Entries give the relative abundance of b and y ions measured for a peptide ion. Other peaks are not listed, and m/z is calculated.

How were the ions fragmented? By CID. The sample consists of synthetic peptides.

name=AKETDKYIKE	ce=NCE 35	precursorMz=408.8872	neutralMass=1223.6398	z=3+
148.06 291 (y1);
195.12 36 (y3++);
200.14 236 (b2);
276.16 618 (y2);
329.18 146 (b3);
337.18 73 (b6++);
340.70 473 (y5++);
389.24 382 (y3);
398.22 55 (y6++);
418.71 73 (b7++);
430.23 55 (b4);
448.74 455 (y7++);
475.25 127 (b8++);
513.26 1000 (y8++);
539.30 436 (b9++);
545.26 455 (b5);
552.30 600 (y4);
577.31 291 (y9++);
673.35 218 (b6);
680.40 55 (y5);
795.42 18 (y6);
836.41 18 (b7);
896.47 36 (y7);
949.50 182 (b8)

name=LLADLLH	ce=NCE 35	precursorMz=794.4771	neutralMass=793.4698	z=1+
227.18 50 (b2);
269.16 160 (y2);
298.21 30 (b3);
382.24 150 (y3);
413.24 340 (b4);
497.27 150 (y4);
526.32 1000 (b5);
568.31 360 (y5);
639.41 930 (b6);
681.39 290 (y6)

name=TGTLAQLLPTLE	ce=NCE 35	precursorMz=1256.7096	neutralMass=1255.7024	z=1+
459.24 69 (y4);
572.33 172 (y5);
685.41 224 (y6);
798.47 1000 (b8);
813.47 52 (y7);
884.51 69 (y8);
895.52 52 (b9);
996.57 155 (b10);
997.59 17 (y9);
1109.66 741 (b11)

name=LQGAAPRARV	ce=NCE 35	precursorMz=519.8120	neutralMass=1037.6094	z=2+
242.15 250 (b2);
274.19 31 (y2);
299.17 94 (b3);
299.69 62 (y5++);
345.22 62 (y3);
370.21 94 (b4);
399.24 219 (y8++);
441.25 94 (b5);
461.27 1000 (b9++);
463.27 188 (y9++);
538.30 62 (b6);
598.38 94 (y5);
694.40 62 (b7);
765.44 62 (b8);
797.47 125 (y8)

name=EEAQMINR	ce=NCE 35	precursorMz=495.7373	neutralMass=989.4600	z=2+
175.12 70 (y1);
259.09 60 (b2);
289.16 1000 (y2);
330.13 20 (b3);
331.18 110 (y5++);
366.69 150 (y6++);
402.25 600 (y3);
431.22 20 (y7++);
458.19 50 (b4);
533.29 880 (y4);
589.23 50 (b5);
661.35 130 (y5);
702.31 50 (b6);
732.38 180 (y6);
816.36 20 (b7)

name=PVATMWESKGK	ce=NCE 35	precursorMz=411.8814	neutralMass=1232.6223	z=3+
147.11 40 (y1);
197.13 120 (b2);
204.13 50 (y2);
210.13 50 (y4++);
268.17 50 (b3);
274.66 30 (y5++);
332.23 30 (y3);
367.70 150 (y6++);
369.21 120 (b4);
419.26 210 (y4);
433.22 70 (y7++);
483.74 100 (y8++);
500.25 230 (b5);
515.75 20 (b9++);
519.26 1000 (y9++);
544.27 70 (b10++);
548.30 300 (y5);
568.79 570 (y10++);
686.33 80 (b6);
734.38 100 (y6);
815.38 20 (b7)

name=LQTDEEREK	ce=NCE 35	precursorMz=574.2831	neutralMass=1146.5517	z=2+
242.15 200 (b2);
276.16 60 (y2);
343.20 90 (b3);
345.67 30 (y5++);
403.19 20 (y6++);
432.26 180 (y3);
436.71 40 (b7++);
453.71 190 (y7++);
458.22 90 (b4);
501.23 100 (b8++);
517.74 130 (y8++);
561.30 120 (y4);
587.27 20 (b5);
690.34 440 (y5);
716.31 30 (b6);
805.37 190 (y6);
872.41 50 (b7);
906.42 1000 (y7);
1001.45 110 (b8);
1034.47 20 (y8)

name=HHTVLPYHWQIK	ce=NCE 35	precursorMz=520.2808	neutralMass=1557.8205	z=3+
260.20 42 (y2);
275.13 268 (b2);
294.67 42 (b5++);
343.19 56 (b6++);
356.20 169 (y5++);
376.17 14 (b3);
388.26 28 (y3);
424.72 28 (b7++);
437.73 28 (y6++);
475.24 1000 (b4);
486.26 507 (y7++);
493.25 225 (b8++);
542.80 169 (y8++);
574.33 296 (y4);
586.29 28 (b9++);
588.33 253 (b5);
592.33 85 (y9++);
642.86 591 (y10++);
650.32 197 (b10++);
685.38 42 (b6);
706.86 296 (b11++);
711.39 549 (y5);
848.44 99 (b7);
874.46 56 (y6);
971.51 197 (y7);
1084.59 28 (y8)

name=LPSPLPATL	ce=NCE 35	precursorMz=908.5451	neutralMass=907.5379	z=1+
298.18 60 (b3);
395.23 250 (b4);
401.24 990 (y4);
508.31 850 (b5);
514.32 70 (y5);
605.37 30 (b6);
611.38 1000 (y6);
676.40 410 (b7);
698.41 370 (y7);
777.45 510 (b8);
795.46 550 (y8)

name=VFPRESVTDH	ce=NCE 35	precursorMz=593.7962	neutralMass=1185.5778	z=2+
247.14 70 (b2);
271.10 130 (y2);
372.15 150 (y3);
471.22 980 (y4);
500.30 40 (b4);
544.26 290 (y9++);
558.25 70 (y5);
629.34 60 (b5);
687.29 40 (y6);
716.37 60 (b6);
815.44 280 (b7);
843.40 20 (y7);
916.49 210 (b8);
940.45 540 (y8);
1031.52 1000 (b9)